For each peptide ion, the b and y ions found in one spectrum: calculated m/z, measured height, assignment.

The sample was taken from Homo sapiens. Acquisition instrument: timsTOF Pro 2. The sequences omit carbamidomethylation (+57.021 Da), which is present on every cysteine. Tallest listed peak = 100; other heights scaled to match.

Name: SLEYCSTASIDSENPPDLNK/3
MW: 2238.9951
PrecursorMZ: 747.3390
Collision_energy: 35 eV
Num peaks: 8
586.320 29 y5
683.372 100 y6
740.292 49 b6
797.415 38 y7
912.377 68 b8
1013.490 74 y9
1112.493 53 b10
1128.517 45 y10

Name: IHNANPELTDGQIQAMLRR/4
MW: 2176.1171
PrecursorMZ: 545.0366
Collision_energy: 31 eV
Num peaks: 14
365.193 64 b3
387.724 75 y6 2+
436.230 88 b4
536.806 70 y9 2+
550.273 86 b5
594.319 81 y10 2+
644.843 100 y11 2+
701.385 53 y12 2+
765.906 48 y13 2+
774.440 48 y6
776.369 44 b7
814.433 58 y14 2+
871.454 18 y15 2+
1072.604 8 y9

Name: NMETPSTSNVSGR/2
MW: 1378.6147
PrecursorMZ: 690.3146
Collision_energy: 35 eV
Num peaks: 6
375.133 92 b3
476.181 50 b4
532.284 68 y5
619.316 100 y6
660.266 88 b6
904.448 56 y9

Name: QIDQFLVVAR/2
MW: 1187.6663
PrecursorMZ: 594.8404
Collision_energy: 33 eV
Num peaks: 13
242.150 35 b2
246.156 32 y2
345.224 25 y3
357.177 25 b3
444.293 94 y4
485.235 52 b4
557.377 100 y5
632.304 29 b5
704.445 54 y6
832.504 42 y7
844.456 8 b7
947.531 72 y8
1060.615 28 y9

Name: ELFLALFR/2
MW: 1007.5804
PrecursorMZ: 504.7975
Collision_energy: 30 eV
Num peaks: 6
243.134 63 b2
322.187 46 y2
435.271 70 y3
506.309 100 y4
619.393 46 y5
766.461 61 y6

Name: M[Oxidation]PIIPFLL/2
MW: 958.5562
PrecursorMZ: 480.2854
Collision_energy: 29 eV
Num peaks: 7
245.095 100 b2
245.186 53 y2
358.180 65 b3
471.264 67 b4
568.316 47 b5
715.385 70 b6
828.469 38 b7

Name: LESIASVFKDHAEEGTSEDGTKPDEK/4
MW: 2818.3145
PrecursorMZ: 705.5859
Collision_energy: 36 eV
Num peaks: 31
243.134 40 b2
276.155 69 y2
330.166 97 b3
387.703 59 y7 2+
391.182 45 y3
443.250 56 b4
445.217 67 y8 2+
488.235 56 y4
514.287 87 b5
553.254 100 y10 2+
603.778 25 y11 2+
616.330 54 y5
696.810 26 y13 2+
700.388 46 b7
714.362 41 b13 2+
717.378 59 y6
761.331 29 y14 2+
774.399 45 y7
796.850 59 y15 2+
807.394 57 b15 2+
865.379 77 y16 2+
889.426 34 y8
1051.979 53 b20 2+
1060.474 38 y19 2+
1102.503 62 b21 2+
1105.501 36 y10
1110.009 40 y20 2+
1153.525 77 y21 2+
1189.043 50 y22 2+
1227.637 30 b11
1263.570 28 y12

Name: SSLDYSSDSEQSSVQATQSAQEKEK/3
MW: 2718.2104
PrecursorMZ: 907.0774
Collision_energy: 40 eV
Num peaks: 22
403.182 88 b4
524.767 72 y9 2+
560.286 96 y10 2+
566.246 55 b5
624.315 88 y11 2+
653.278 74 b6
673.849 57 y12 2+
732.389 32 y6
740.310 48 b7
760.881 71 y14 2+
819.421 70 y7
855.337 58 b8
932.948 64 y17 2+
947.479 34 y8
990.461 63 y18 2+
1033.977 100 y19 2+
1071.411 94 b10
1077.493 69 y20 2+
1159.025 58 y21 2+
1216.538 26 y22 2+
1247.623 83 y11
1286.502 61 b12

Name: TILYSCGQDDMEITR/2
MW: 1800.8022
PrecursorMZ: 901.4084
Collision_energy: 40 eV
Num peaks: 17
276.167 52 y2
328.223 100 b3
389.251 47 y3
491.286 4 b4
518.293 61 y4
578.318 60 b5
738.349 62 b6
764.361 42 y6
879.388 33 y7
923.429 40 b8
1007.446 35 y8
1064.468 35 y9
1153.483 28 b10
1224.498 20 y10
1311.530 24 y11
1474.594 15 y12
1526.650 4 b13

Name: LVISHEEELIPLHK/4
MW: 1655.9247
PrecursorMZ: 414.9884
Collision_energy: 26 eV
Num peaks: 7
284.172 74 y2
494.309 81 y4
550.335 94 b5
607.393 100 y5
679.377 94 b6
808.420 83 b7
937.463 47 b8